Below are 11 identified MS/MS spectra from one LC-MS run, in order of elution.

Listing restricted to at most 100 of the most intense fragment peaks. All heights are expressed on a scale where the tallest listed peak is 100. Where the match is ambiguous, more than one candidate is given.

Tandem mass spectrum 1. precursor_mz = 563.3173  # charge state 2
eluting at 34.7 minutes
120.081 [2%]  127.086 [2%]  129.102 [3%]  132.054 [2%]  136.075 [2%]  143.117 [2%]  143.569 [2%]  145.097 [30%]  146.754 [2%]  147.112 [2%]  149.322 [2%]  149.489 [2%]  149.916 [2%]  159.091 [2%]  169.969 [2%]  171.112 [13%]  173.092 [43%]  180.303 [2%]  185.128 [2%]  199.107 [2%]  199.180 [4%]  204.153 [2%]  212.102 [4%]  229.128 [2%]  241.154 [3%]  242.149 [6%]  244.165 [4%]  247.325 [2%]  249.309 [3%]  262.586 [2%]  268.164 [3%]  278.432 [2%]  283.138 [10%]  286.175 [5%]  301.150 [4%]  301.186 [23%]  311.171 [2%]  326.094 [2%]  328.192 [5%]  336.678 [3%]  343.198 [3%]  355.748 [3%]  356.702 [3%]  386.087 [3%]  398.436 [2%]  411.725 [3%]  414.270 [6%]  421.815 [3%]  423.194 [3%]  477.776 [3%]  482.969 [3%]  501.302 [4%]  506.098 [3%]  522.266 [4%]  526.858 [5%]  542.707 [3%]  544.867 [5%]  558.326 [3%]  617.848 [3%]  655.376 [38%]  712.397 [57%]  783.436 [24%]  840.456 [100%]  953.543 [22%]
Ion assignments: [(129.102, "y1-H2O"), (143.117, "IG-CO internal"), (145.097, "a2"), (147.112, "y1"), (171.112, "IG internal"), (173.092, "b2"), (185.128, "AI internal"), (212.102, "GPG internal"), (242.149, "AIG internal"), (244.165, "y2"), (268.164, "b3-H2O"), (283.138, "GAGP internal"), (286.175, "b3"), (301.186, "y3"), (328.192, "y7²⁺"), (343.198, "b4"), (356.702, "y8²⁺"), (411.725, "y10-H2O²⁺"), (414.270, "y4"), (501.302, "y5"), (558.326, "y6"), (655.376, "y7"), (712.397, "y8"), (783.436, "y9"), (840.456, "y10"), (953.543, "y11")]
First choice: TAIGAGPGSLGPK [0.99]

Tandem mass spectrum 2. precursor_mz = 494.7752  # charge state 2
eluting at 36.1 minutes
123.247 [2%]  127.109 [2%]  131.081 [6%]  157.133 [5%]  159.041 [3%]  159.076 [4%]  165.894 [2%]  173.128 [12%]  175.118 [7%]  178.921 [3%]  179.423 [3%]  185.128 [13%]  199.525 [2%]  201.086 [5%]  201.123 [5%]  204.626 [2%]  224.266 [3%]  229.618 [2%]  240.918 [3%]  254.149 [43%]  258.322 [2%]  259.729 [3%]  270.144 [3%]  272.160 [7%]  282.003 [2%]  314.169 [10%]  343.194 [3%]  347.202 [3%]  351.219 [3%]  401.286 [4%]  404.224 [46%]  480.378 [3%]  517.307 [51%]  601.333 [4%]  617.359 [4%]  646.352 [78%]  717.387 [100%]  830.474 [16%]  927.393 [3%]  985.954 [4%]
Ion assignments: [(131.081, "a2"), (157.133, "LA-CO internal"), (159.076, "b2"), (173.128, "SL-CO internal"), (175.118, "y1"), (185.128, "LA internal"), (201.086, "AE internal"), (201.123, "SL internal"), (254.149, "b3-H2O"), (272.160, "b3"), (314.169, "LAE internal"), (343.194, "b4"), (347.202, "y3"), (404.224, "y4"), (517.307, "y5"), (646.352, "y6"), (717.387, "y7"), (830.474, "y8")]
First choice: ASLAELGTAR [0.99]

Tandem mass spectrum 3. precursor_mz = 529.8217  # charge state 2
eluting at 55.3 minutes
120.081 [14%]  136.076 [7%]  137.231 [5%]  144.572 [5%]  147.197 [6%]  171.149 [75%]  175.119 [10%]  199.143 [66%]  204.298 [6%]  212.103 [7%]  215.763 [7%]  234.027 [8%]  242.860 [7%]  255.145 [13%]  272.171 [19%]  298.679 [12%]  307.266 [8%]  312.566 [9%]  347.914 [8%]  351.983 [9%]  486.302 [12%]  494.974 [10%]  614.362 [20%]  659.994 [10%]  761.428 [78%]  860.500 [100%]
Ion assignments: [(120.081, "imm F"), (171.149, "a2"), (175.119, "y1"), (199.143, "b2"), (255.145, "y2-NH3"), (272.171, "y2"), (298.679, "y5-H2O²⁺"), (486.302, "y4"), (614.362, "y5"), (761.428, "y6"), (860.500, "y7")]
First choice: VVVFQTLPR [0.99]

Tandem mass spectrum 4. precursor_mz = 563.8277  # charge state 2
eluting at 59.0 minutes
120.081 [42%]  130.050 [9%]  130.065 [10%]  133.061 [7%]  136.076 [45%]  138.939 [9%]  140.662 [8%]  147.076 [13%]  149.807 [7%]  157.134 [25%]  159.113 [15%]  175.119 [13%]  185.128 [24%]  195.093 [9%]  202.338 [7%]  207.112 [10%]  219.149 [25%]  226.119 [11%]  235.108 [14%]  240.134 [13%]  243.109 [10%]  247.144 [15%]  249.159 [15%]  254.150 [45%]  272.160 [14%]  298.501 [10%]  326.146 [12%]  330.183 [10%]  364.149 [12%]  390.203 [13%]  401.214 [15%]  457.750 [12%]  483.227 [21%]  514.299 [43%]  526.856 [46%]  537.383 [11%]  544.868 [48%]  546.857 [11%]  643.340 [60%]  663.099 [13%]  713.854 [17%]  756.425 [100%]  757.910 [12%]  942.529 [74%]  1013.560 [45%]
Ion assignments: [(157.134, "a2"), (175.119, "y1"), (185.128, "b2"), (254.150, "b3-H2O"), (272.160, "b3"), (401.214, "y3"), (514.299, "y4"), (643.340, "y5"), (756.425, "y6"), (942.529, "y8"), (1013.560, "y9")]
First choice: IASVLELPER [0.99]

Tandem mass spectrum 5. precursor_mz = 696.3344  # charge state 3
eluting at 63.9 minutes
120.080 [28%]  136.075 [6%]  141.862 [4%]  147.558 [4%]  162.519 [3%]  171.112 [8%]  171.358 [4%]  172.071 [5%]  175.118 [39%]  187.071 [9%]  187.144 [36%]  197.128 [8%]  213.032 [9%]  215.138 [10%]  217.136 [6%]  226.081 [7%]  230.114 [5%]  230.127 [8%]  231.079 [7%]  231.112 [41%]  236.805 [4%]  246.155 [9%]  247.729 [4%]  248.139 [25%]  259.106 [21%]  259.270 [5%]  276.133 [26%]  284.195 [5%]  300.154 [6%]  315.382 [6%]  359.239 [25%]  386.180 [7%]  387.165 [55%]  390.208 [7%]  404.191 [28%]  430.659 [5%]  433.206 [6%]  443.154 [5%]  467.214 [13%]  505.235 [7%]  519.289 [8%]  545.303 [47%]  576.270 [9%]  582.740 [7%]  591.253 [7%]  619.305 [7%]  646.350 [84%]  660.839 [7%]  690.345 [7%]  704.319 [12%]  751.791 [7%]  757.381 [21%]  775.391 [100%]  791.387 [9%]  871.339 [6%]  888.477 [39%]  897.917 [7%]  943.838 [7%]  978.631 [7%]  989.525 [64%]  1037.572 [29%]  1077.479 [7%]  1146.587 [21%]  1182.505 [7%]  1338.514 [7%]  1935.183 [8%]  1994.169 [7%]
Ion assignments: [(120.080, "imm F"), (172.071, "GN internal"), (175.118, "y1"), (187.071, "GE internal"), (187.144, "TL-CO internal"), (197.128, "TL-H2O internal"), (215.138, "TL internal"), (230.114, "QT internal"), (246.155, "y2"), (248.139, "a2"), (259.106, "b2-NH3"), (276.133, "b2"), (300.154, "GEI internal"), (359.239, "y3"), (386.180, "b3-H2O"), (387.165, "b3-NH3"), (404.191, "b3"), (545.303, "y5"), (591.253, "b5-NH3"), (619.305, "y11²⁺"), (646.350, "y6"), (704.319, "b6-H2O"), (757.381, "y7-H2O"), (775.391, "y7"), (888.477, "y8"), (897.917, "y16-NH3²⁺"), (989.525, "y9")]
First choice: QFQFGNQTM(+15.99)TLETGEIAR [0.99]

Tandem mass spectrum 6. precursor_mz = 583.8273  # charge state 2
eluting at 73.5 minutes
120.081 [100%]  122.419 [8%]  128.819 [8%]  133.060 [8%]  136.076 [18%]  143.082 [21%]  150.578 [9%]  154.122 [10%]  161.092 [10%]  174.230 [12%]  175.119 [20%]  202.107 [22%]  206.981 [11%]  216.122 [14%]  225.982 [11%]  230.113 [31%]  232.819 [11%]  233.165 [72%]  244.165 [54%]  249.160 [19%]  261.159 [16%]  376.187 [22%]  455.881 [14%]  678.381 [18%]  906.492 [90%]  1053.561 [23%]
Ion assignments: [(120.081, "imm F"), (136.076, "imm Y"), (233.165, "a2"), (244.165, "y2"), (249.160, "y5-H2O²⁺"), (261.159, "b2"), (376.187, "b3"), (678.381, "y6"), (906.492, "y8"), (1053.561, "y9")]
First choice: IFDIYLASPK [0.99]

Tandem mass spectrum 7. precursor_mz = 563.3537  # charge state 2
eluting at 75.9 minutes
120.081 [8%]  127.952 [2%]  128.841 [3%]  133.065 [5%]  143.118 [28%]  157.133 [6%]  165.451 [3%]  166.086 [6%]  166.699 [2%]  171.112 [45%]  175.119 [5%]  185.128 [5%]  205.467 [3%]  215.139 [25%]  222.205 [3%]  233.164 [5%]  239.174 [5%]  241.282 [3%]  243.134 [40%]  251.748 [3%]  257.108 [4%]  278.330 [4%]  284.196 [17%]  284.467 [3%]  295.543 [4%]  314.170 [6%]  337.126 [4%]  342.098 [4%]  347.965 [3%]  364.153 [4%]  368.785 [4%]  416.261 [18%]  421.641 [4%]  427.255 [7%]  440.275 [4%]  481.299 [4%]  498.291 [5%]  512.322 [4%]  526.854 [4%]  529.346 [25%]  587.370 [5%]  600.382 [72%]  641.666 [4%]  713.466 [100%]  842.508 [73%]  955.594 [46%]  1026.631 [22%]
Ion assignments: [(143.118, "a2"), (157.133, "AL-CO internal"), (171.112, "b2"), (175.119, "y1"), (185.128, "AL internal"), (215.139, "LE-CO internal"), (243.134, "LE internal"), (284.196, "b3"), (314.170, "ALE internal"), (416.261, "y3"), (427.255, "ALEL internal"), (512.322, "y4-NH3"), (529.346, "y4"), (600.382, "y5"), (713.466, "y6"), (842.508, "y7"), (955.594, "y8"), (1026.631, "y9")]
First choice: VALELALQLR [0.99]

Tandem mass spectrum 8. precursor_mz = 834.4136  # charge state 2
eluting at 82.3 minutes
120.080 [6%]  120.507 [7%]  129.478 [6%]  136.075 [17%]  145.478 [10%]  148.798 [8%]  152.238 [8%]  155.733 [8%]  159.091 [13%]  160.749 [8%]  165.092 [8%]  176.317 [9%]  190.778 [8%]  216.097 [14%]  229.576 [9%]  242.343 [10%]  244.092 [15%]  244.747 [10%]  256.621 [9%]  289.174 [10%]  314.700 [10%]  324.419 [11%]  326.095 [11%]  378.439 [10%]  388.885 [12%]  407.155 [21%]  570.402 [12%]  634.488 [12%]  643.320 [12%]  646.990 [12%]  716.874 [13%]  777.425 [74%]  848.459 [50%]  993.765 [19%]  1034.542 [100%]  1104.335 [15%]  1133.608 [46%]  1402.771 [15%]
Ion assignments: [(120.080, "imm F"), (136.075, "imm Y"), (159.091, "imm W"), (216.097, "a2"), (244.092, "b2"), (407.155, "b3"), (777.425, "y7"), (848.459, "y8"), (1034.542, "y9"), (1133.608, "y10")]
First choice: NEYQVWAPASSIFR [0.90]

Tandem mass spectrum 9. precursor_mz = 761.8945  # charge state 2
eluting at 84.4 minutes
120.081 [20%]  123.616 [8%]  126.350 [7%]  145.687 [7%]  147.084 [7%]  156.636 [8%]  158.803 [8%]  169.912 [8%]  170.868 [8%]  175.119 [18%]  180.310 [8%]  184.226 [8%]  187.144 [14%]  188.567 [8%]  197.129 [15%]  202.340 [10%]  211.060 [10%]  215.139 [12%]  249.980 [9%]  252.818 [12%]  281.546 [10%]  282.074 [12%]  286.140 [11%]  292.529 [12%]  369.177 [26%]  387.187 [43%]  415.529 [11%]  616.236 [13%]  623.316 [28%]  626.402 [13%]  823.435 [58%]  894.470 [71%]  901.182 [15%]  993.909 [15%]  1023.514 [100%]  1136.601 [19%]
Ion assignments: [(120.081, "imm F"), (175.119, "y1"), (187.144, "LT-CO internal"), (197.129, "LT-H2O internal"), (215.139, "LT internal"), (286.140, "b3"), (369.177, "b4-H2O"), (387.187, "b4"), (623.316, "y5"), (823.435, "y7"), (894.470, "y8"), (1023.514, "y9"), (1136.601, "y10")]
First choice: GDLTLEASLTAFER [0.99]

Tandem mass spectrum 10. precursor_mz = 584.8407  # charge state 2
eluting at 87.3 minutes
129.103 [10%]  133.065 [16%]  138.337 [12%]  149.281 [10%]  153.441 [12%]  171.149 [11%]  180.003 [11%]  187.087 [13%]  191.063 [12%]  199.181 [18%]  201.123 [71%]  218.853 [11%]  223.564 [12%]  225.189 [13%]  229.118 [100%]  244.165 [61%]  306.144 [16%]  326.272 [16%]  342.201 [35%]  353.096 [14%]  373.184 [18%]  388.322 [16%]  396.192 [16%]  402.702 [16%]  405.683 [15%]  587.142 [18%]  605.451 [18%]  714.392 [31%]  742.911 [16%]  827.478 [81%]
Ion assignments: [(129.103, "y1-H2O"), (201.123, "a2"), (229.118, "b2"), (244.165, "y2"), (342.201, "b3"), (714.392, "y7"), (827.478, "y8")]
First choice: DLLLAGGWVPK [0.90]

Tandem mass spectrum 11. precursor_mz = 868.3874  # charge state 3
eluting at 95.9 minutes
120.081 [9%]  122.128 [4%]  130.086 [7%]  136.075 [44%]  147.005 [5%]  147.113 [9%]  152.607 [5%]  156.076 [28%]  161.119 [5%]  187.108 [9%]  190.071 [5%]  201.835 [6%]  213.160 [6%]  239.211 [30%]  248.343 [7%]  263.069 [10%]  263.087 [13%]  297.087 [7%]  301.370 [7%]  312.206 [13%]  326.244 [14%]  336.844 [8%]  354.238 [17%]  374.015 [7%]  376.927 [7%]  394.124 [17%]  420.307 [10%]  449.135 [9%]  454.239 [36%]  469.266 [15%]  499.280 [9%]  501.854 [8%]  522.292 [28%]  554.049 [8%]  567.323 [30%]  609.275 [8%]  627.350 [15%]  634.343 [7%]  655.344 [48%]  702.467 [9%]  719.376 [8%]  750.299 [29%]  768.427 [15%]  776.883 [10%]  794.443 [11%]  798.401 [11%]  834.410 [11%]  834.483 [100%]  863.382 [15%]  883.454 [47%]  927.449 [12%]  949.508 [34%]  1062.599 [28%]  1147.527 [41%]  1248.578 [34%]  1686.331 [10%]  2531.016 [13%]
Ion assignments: [(120.081, "imm F"), (130.086, "y1-NH3"), (136.075, "imm Y"), (147.113, "y1"), (263.069, "b2"), (394.124, "YDD internal"), (449.135, "b4"), (522.292, "y4"), (750.299, "b7"), (798.401, "y6"), (863.382, "b8"), (927.449, "y7"), (1147.527, "y9"), (1248.578, "y10")]
First choice: DM(+15.99)ADSTLLYDDVTGYEFEEFVK [0.90]

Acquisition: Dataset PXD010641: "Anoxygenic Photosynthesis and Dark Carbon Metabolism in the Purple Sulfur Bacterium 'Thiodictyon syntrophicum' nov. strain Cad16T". The sample originates from Candidatus Thiodictyon syntrophicum str. Cad16. enzyme=trypsin. Note that the data were acquired on Q Exactive with HCD fragmentation.